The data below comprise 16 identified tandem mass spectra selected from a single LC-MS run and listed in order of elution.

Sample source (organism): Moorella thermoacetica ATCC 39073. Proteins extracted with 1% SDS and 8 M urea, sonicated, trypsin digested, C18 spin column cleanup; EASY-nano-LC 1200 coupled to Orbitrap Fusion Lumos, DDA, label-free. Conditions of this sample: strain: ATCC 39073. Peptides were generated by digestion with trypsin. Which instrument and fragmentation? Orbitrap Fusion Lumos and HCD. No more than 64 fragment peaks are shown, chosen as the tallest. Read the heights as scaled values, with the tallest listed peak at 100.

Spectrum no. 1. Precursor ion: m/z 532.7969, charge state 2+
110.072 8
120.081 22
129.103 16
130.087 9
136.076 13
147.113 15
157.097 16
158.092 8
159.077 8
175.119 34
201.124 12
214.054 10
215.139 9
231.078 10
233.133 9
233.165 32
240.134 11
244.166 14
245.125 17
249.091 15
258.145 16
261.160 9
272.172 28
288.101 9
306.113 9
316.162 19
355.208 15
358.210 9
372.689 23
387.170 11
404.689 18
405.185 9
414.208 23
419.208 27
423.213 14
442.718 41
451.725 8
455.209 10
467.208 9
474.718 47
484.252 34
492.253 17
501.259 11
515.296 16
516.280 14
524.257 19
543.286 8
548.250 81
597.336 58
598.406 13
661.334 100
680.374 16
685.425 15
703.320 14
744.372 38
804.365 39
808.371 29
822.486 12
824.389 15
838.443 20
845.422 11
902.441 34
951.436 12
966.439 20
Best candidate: NQHSPLAGLK (0.90)
Explained intensity: 6%
Labelled peaks: y1 at 147.113, y7 at 685.425, y8 at 822.486, b4 at 467.208, y1-H2O at 129.103, y1-NH3 at 130.087, imm. H at 110.072
Probably co-isolated: VGTM(+15.99)IEM(+15.99)PR (2+, m/z 533.26): b2 at 157.097, y1 at 175.119, b3 at 258.145, y2 at 272.172, y3 at 419.208, y4 at 548.250, y5 at 661.334, y6 at 808.371, y8 at 966.439

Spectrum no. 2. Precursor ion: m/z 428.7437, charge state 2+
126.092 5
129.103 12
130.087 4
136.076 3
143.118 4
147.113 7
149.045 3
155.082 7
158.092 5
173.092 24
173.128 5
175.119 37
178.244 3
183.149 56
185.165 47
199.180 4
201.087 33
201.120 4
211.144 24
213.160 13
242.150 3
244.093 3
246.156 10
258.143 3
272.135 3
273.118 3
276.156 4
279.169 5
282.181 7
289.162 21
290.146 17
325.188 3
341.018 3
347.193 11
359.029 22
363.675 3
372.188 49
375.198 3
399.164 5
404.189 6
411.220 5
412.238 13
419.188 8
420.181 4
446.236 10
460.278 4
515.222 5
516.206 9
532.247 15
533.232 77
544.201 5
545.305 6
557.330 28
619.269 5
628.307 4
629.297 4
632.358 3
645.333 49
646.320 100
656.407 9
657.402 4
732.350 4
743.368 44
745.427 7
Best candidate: AEVPLAEK (0.90)
Explained intensity: 15%
Labelled peaks: y1 at 147.113, y2 at 276.156, y3 at 347.193, y4 at 460.278, y5 at 557.330, y5 2+ at 279.169, b2 at 201.087, y1-H2O at 129.103, y1-NH3 at 130.087, y2-H2O at 258.143, a2 at 173.092
Probably co-isolated: LPLNEDR (2+, m/z 428.73): y1 at 175.119, b2 at 211.144, y2 at 290.146, y3 at 419.188, y4 at 533.232, y5 at 646.320, y6 at 743.368

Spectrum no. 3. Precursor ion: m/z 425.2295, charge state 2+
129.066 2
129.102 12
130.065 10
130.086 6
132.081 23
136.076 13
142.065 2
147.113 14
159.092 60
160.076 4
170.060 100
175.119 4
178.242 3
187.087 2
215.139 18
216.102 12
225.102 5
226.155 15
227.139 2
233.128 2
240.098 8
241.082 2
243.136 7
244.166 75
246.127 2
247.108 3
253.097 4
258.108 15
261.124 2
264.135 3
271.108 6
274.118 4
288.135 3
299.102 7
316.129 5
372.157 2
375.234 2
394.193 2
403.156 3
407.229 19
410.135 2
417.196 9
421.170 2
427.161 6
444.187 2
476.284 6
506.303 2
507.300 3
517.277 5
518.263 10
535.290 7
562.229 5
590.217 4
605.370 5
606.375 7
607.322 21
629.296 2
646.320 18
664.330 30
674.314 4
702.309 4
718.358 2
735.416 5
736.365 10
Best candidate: LEMTTVR (0.90)
Explained intensity: 11%
Labelled peaks: y1 at 175.119, y3 at 375.234, y4 at 476.284, y5 at 607.322, y6 at 736.365, b2 at 243.136, y6-H2O at 718.358, a2 at 215.139

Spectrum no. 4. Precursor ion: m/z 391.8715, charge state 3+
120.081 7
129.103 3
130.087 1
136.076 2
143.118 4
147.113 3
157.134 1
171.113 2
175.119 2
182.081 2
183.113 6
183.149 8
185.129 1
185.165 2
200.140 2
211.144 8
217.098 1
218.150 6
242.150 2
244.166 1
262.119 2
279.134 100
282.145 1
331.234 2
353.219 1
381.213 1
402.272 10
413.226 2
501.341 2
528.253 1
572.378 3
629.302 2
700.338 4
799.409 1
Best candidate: FNLVATDTHR (0.90)
Explained intensity: 11%
Labelled peaks: y1 at 175.119, y3 at 413.226, y4 at 528.253, y5 at 629.302, y6 at 700.338, y7 at 799.409, b2 at 262.119, imm. F at 120.081

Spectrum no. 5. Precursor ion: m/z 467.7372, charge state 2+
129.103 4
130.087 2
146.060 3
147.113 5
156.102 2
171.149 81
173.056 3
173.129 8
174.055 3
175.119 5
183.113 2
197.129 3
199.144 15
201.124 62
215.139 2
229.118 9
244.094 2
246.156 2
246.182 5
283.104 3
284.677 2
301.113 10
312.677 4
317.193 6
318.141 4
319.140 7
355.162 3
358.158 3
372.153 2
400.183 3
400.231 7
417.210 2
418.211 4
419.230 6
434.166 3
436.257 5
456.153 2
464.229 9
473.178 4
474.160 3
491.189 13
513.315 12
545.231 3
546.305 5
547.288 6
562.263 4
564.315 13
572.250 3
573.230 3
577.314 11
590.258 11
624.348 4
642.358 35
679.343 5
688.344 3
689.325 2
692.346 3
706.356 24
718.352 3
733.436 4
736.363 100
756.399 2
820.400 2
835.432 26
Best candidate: DIEIM(+15.99)AAR (0.99)
Explained intensity: 31%
Labelled peaks: y1 at 175.119, y2 at 246.156, y3 at 317.193, y4 at 464.229, y5 at 577.314, y6 at 706.356, b2 at 229.118, b3 at 358.158, y4-CH4SO at 400.231, y5-CH4SO at 513.315, y6-CH4SO at 642.358, y6-H2O at 688.344, a2 at 201.124

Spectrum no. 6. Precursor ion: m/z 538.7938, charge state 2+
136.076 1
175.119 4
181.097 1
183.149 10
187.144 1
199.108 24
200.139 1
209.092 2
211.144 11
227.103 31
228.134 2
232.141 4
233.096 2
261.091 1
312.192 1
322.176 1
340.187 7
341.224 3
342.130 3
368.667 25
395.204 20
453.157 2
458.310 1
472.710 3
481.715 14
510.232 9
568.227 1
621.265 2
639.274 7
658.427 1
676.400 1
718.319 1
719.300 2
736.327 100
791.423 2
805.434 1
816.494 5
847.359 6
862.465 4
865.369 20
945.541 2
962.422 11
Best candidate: MEGTTVIAVR (0.90)
Explained intensity: 4%
Labelled peaks: y1 at 175.119, y4 at 458.310, y6 at 658.427, y8 at 816.494, y9 at 945.541, b2 at 261.091, a2 at 233.096
Probably co-isolated: LPEPEDYGR (2+, m/z 538.26): b2 at 211.144, y2 at 232.141, b3 at 340.187, y3 at 395.204, y4 at 510.232, y5 at 639.274, y6 at 736.327, y7 at 865.369, y8 at 962.422

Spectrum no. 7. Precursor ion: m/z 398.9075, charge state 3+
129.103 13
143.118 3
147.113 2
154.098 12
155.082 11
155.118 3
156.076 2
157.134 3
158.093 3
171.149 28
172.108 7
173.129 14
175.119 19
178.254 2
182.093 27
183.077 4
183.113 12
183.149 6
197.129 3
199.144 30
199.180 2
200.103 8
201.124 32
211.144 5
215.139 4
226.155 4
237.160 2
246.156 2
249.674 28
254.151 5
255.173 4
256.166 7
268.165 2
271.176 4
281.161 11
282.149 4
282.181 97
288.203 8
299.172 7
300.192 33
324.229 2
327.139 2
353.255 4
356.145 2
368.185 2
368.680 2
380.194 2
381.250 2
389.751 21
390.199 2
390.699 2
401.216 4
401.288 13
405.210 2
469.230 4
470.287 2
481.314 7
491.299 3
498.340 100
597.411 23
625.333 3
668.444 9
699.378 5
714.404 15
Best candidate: AAIPKPEELVK (0.90)
Explained intensity: 6%
Labelled peaks: y1 at 147.113, y6 at 714.404, b3 at 256.166, b5 at 481.314, y1-H2O at 129.103
Probably co-isolated: QAVPLLR (2+, m/z 398.76): y1 at 175.119, b2 at 200.103, y2 at 288.203, b3 at 299.172, y3 at 401.288, y4 at 498.340, y5 at 597.411, y6 at 668.444

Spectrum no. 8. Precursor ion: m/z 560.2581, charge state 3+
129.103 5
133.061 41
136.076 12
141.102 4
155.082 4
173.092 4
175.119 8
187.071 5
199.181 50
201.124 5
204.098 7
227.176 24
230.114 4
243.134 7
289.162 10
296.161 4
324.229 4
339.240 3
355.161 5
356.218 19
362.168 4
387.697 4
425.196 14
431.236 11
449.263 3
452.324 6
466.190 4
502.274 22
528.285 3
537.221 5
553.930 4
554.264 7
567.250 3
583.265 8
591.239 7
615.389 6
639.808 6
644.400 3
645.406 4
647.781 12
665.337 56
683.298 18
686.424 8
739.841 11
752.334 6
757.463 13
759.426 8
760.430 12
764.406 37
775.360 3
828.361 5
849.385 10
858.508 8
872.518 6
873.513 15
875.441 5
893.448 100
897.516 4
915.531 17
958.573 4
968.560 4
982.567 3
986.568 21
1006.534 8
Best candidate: EALAIRDEDEAMC(+57.02)R (0.90)
Explained intensity: 10%
Labelled peaks: y1 at 175.119, y3 at 466.190, y9 2+ at 591.239, y10 2+ at 647.781, y11 2+ at 683.298, y12 2+ at 739.841, y13 2+ at 775.360, b3-H2O at 296.161, a2 at 173.092
Probably co-isolated: IIEVYAANAR (2+, m/z 560.31): b2 at 227.176, b3 at 356.218, y4 at 431.236, y5 at 502.274, y6 at 665.337, b7 at 760.430, y7 at 764.406, y8 at 893.448, y9 at 1006.534

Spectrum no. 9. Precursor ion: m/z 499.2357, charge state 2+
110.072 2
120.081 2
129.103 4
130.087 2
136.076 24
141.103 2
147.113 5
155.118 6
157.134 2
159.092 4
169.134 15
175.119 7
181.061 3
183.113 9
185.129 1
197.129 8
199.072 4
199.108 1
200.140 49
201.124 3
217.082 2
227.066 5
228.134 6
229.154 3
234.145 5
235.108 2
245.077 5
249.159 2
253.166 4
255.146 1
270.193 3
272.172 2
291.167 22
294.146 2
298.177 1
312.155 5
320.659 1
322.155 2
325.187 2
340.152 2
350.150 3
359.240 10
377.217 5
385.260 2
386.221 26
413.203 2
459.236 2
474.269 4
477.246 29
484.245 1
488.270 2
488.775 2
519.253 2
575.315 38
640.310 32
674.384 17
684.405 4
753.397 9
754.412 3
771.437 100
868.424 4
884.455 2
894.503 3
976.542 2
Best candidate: EDIYWGSK (0.99)
Explained intensity: 29%
Labelled peaks: y1 at 147.113, y2 at 234.145, y3 at 291.167, y4 at 477.246, y5 at 640.310, y5 2+ at 320.659, y6 at 753.397, y7 at 868.424, b2 at 245.077, y1-H2O at 129.103, y1-NH3 at 130.087, y4-H2O at 459.236, b2-H2O at 227.066, b3-H2O at 340.152, a2 at 217.082, imm. Y at 136.076, imm. W at 159.092
Probably co-isolated: NLPVTDALR (2+, m/z 499.79): y1 at 175.119, b2 at 228.134, b3 at 325.187, y3 at 359.240, y4 at 474.269, y5 at 575.315, y6 at 674.384, y7 at 771.437

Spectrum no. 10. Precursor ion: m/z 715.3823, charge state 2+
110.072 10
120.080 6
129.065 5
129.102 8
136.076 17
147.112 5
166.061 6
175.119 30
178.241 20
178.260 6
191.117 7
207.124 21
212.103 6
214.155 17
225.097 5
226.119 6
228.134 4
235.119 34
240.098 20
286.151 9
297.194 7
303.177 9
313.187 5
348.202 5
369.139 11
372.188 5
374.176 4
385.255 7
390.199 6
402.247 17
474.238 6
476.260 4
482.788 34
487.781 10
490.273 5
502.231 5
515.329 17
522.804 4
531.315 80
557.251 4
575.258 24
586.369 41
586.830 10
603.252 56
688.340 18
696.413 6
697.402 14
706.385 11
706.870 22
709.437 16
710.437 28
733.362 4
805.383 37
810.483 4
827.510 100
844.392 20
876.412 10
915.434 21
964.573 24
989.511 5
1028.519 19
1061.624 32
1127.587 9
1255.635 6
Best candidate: (-17.03)-QQEPHLQALVQR (0.99)
Explained intensity: 72%
Labelled peaks: y1 at 175.119, y2 at 303.177, y3 at 402.247, y4 at 515.329, y5 at 586.369, y7 at 827.510, y8 at 964.573, y8 2+ at 482.788, y9 at 1061.624, y9 2+ at 531.315, b2 at 240.098, b3 at 369.139, b5 at 603.252, b7 at 844.392, b8 at 915.434, b9 at 1028.519, b10 at 1127.587, b11 at 1255.635, y2-NH3 at 286.151, y6-NH3 at 697.402, y7-NH3 at 810.483, y9-NH3 2+ at 522.804, y10-H2O 2+ at 586.830, a2 at 212.103, a5 at 575.258, precursor-H2O 2+ at 706.385, precursor-NH3 2+ at 706.870, PH-CO internal at 207.124, VQ internal at 228.134, PH internal at 235.119, LQA internal at 313.187, PHL internal at 348.202, PHLQ internal at 476.260, imm. H at 110.072

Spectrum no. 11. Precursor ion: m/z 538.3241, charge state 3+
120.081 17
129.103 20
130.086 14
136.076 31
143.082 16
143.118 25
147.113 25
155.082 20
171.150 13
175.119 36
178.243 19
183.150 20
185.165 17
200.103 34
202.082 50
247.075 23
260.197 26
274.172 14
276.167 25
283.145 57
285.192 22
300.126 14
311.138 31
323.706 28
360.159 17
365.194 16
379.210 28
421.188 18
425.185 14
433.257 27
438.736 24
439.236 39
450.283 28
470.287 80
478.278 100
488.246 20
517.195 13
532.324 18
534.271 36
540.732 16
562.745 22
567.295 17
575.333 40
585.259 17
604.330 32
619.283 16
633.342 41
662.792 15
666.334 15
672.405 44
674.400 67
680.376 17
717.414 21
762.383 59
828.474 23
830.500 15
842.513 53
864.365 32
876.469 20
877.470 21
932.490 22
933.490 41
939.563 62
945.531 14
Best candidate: LGAHVPVPGINNAILK (0.99)
Explained intensity: 38%
Labelled peaks: y1 at 147.113, y2 at 260.197, y6 at 672.405, y8 at 842.513, y9 at 939.563, y9 2+ at 470.287, b4 at 379.210, b5 at 478.278, b6 at 575.333, b7 at 674.400, b9 at 828.474, y1-H2O at 129.103, y1-NH3 at 130.086, a2 at 143.118, a5 at 450.283, precursor-H2O 3+ at 532.324, GAHV internal at 365.194, HVPV internal at 433.257
Probably co-isolated: AAGLEVIMDR (2+, m/z 537.78): b2 at 143.082, y1 at 175.119, b3 at 200.103, y3 at 421.188, y4 at 534.271, y5 at 633.342, y6 at 762.383, y8 at 932.490

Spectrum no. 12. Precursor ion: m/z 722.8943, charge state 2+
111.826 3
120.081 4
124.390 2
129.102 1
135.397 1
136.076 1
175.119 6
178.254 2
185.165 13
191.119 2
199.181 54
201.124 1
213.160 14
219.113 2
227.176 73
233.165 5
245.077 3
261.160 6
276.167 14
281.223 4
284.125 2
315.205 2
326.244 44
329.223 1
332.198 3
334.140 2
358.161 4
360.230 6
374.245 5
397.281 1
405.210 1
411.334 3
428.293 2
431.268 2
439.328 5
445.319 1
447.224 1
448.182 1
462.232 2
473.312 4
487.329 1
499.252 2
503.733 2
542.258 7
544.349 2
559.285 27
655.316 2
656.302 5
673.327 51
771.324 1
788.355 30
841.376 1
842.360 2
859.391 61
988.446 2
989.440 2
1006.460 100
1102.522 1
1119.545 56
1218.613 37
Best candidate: LIVLFADNPGETR (0.99)
Explained intensity: 94%
Labelled peaks: y1 at 175.119, y2 at 276.167, y3 at 405.210, y4 at 462.232, y5 at 559.285, y6 at 673.327, y7 at 788.355, y8 at 859.391, y9 at 1006.460, y9 2+ at 503.733, y10 at 1119.545, y11 at 1218.613, b2 at 227.176, b3 at 326.244, b4 at 439.328, y5-NH3 at 542.258, y6-H2O at 655.316, y6-NH3 at 656.302, y7-NH3 at 771.324, y8-H2O at 841.376, y8-NH3 at 842.360, y9-H2O at 988.446, y9-NH3 at 989.440, y10-NH3 at 1102.522, a2 at 199.181, a4 at 411.334, IV-CO internal at 185.165, FA-CO internal at 191.119, IV internal at 213.160, FA internal at 219.113, LF-CO internal at 233.165, LF internal at 261.160, PGE internal at 284.125, LFA internal at 332.198, FAD internal at 334.140, VLF internal at 360.230, VLFA internal at 431.268, LFAD internal at 447.224, FADN internal at 448.182, IVLF internal at 473.312, imm. F at 120.081

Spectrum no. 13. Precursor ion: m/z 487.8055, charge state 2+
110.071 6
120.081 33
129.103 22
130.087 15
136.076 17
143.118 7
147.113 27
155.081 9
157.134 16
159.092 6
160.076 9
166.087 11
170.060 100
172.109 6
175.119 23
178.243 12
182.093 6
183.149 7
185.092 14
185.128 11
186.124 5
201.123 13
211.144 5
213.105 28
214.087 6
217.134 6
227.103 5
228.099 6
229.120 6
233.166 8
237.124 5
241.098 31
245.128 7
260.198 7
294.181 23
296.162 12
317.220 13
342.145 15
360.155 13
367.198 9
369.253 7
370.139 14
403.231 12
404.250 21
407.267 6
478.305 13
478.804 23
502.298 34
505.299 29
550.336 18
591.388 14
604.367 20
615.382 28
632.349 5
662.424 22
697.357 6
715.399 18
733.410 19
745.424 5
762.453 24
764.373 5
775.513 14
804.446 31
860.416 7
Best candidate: QALALAIFK (0.99)
Explained intensity: 28%
Labelled peaks: y1 at 147.113, y2 at 294.181, y3 at 407.267, y4 at 478.305, y5 at 591.388, y6 at 662.424, y7 at 775.513, y1-H2O at 129.103, y1-NH3 at 130.087, b2-H2O at 182.093, b3-NH3 at 296.162, b4-NH3 at 367.198, b6-H2O at 550.336, a2 at 172.109, precursor-H2O 2+ at 478.804, ALAL internal at 369.253, imm. F at 120.081

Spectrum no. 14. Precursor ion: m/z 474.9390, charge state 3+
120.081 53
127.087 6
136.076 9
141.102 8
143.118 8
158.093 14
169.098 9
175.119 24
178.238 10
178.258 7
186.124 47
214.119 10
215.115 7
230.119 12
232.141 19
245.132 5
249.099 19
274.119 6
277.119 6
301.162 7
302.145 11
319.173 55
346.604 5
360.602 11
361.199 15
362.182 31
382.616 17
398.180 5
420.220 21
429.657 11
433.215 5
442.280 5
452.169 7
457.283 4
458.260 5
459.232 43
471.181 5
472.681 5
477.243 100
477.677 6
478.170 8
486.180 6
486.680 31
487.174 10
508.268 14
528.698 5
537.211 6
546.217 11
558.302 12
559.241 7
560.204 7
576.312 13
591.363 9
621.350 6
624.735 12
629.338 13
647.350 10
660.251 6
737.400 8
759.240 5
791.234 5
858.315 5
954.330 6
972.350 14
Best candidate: GLVHLAPNLFWR (0.90)
Explained intensity: 16%
Labelled peaks: y1 at 175.119, y2 at 361.199, y3 at 508.268, y4 at 621.350, b6 at 591.363, y1-NH3 at 158.093, a2 at 143.118, imm. F at 120.081

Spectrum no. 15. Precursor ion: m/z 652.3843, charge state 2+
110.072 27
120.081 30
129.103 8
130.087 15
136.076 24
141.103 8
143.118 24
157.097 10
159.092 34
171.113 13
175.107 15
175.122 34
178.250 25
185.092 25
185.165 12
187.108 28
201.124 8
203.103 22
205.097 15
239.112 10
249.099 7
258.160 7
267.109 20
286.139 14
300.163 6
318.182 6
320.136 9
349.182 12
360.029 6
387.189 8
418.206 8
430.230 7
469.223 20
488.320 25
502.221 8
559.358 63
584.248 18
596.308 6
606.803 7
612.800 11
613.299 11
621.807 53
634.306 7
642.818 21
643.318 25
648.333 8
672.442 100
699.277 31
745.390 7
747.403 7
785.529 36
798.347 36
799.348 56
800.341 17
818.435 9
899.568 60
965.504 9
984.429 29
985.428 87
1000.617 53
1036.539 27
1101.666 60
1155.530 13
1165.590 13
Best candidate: TTTTNLLASILR (0.99)
Explained intensity: 37%
Labelled peaks: y1 at 175.122, y4 at 488.320, y5 at 559.358, y6 at 672.442, y7 at 785.529, y8 at 899.568, y9 at 1000.617, y10 at 1101.666, b2 at 203.103, b2-H2O at 185.092, b3-H2O at 286.139, b4-H2O at 387.189, b5-NH3 at 502.221, a2 at 175.107, TTNL internal at 430.230
Probably co-isolated: FGIWVDDYMR (2+, m/z 651.30): b2 at 205.097, b3 at 318.182, y3 at 469.223, y4 at 584.248, y5 at 699.277, y6 at 798.347, y7 at 984.429

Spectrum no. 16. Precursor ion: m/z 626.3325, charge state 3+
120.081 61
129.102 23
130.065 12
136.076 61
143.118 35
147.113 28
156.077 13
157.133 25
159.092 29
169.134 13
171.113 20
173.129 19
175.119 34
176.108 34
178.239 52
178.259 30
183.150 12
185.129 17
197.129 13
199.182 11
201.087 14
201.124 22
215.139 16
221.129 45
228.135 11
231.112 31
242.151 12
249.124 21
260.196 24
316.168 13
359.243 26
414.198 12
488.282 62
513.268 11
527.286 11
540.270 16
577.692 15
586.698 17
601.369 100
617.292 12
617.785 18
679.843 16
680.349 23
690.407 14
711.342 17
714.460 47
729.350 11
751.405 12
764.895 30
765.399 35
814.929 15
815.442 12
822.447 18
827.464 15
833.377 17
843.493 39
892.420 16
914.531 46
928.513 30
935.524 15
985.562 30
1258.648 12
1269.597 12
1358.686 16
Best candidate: LAGEATWYAAEIIEALR (0.99)
Explained intensity: 37%
Labelled peaks: y1 at 175.119, y3 at 359.243, y4 at 488.282, y5 at 601.369, y6 at 714.460, y7 at 843.493, y8 at 914.531, y9 at 985.562, b2 at 185.129, b3 at 242.151, b7 at 729.350, b8 at 892.420, b7-H2O at 711.342, a2 at 157.133, imm. Y at 136.076, imm. W at 159.092